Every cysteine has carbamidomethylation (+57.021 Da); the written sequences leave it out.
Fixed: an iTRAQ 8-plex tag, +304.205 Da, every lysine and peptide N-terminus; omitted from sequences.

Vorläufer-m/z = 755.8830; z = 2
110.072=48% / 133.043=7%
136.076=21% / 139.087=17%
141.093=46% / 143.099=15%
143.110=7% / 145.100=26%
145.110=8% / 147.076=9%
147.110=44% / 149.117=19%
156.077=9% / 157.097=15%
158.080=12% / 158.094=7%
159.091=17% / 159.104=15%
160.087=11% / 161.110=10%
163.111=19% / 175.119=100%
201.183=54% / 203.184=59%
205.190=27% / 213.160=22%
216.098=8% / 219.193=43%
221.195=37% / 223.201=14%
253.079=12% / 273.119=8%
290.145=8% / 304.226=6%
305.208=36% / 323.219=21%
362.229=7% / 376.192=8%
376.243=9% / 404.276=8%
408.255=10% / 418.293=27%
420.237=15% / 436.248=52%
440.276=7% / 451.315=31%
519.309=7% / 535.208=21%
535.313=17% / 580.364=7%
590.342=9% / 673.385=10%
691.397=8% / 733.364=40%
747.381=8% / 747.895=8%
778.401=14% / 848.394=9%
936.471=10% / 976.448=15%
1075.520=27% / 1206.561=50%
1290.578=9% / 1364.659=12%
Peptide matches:
1. MVQDSAWVDR - very high
Elemental formula: C58[13C]7H103N18[15N]O20S
Calculated monoisotopic mass: 1509.7553 Da
Explained intensity: 26%
Bond coverage: 7 of 9
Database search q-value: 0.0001
Precursor neutral mass: 1509.751 Da
Order not fixed by the main ion series: S5-A6, W7-V8
Marked peaks: 158.094 is y1-NH3+, 159.091 is W immonium, 175.119 is y1+, 273.119 is y2-NH3+, 290.145 is y2+, 408.255 is a1+, 436.248 is b1+, 535.313 is b2+, 733.364 is y6+, 747.381 is precursor-NH3++, 778.401 is b4+, 848.394 is y7+, 936.471 is b6+, 976.448 is y8+, 1075.520 is y9+

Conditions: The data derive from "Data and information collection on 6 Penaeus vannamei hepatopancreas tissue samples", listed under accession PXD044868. Sampled organism(s): Penaeus vannamei. Conditions of this sample: material: hepatopancreas; treatment: white spot syndrome virus infection; time: 12 h post infection. Digestion was done with trypsin. The experiment used Q Exactive HF as its mass spectrometer.